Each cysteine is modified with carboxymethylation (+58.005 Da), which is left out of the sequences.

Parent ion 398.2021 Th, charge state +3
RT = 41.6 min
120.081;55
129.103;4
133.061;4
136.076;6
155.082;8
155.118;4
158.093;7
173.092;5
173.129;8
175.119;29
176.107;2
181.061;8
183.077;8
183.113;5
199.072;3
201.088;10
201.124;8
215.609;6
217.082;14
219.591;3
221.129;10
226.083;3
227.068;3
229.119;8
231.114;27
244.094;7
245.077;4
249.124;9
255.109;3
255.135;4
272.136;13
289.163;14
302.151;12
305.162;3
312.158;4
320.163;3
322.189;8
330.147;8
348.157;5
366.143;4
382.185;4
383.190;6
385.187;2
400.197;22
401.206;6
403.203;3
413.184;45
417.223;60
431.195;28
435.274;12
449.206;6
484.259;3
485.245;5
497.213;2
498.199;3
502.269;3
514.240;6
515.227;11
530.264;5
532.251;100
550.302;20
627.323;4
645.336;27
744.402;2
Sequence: EAFTVIDQNR
Confidence: very high
Modified residues: none
Formula: C51H81N15O18
Monoisotopic mass: 1191.5884 Da
Precursor mass error: -3.3 ppm
Bond coverage: 8 of 9
Fragment matches:
- 175.119: y1
- 289.163: y2
- 417.223: y3
- 532.251: y4
- 645.336: y5
- 744.402: y6
- 201.088: b2
- 348.157: b3
- 449.206: b4
- 158.093: y1-NH3
- 272.136: y2-NH3
- 400.197: y3-NH3
- 514.240: y4-H2O
- 515.227: y4-NH3
- 627.323: y5-H2O
- 183.077: b2-H2O
- 330.147: b3-H2O
- 431.195: b4-H2O
- 530.264: b5-H2O
- 173.092: a2
- 320.163: a3
- 173.129: int(TV-CO)
- 183.113: int(TV-H2O)
- 201.124: int(TV)
- 221.129: int(FT-CO)
- 229.119: int(ID)
- 231.114: int(FT-H2O)
- 244.094: int(DQ)
- 249.124: int(FT)
- 120.081: imm(F)

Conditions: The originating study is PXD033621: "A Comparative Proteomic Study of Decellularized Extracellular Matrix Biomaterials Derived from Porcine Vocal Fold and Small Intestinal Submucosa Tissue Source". Organism(s): Sus scrofa. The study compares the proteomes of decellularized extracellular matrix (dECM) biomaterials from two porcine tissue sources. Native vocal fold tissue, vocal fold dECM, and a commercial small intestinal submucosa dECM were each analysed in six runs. Vocal fold dECM made by NaCl lysis, nuclease and isopropanol washes, then cryomilling. Lysates run as a single stacking gel band, reduced with DTT, alkylated with iodoacetic acid, trypsin digested. Nano-LC C18 3 h gradient, Orbitrap Fusion, HCD top speed. Recorded for this sample: material: vocal fold; treatment: decellularized. Proteolysis was carried out with trypsin. Data were collected on Orbitrap Fusion.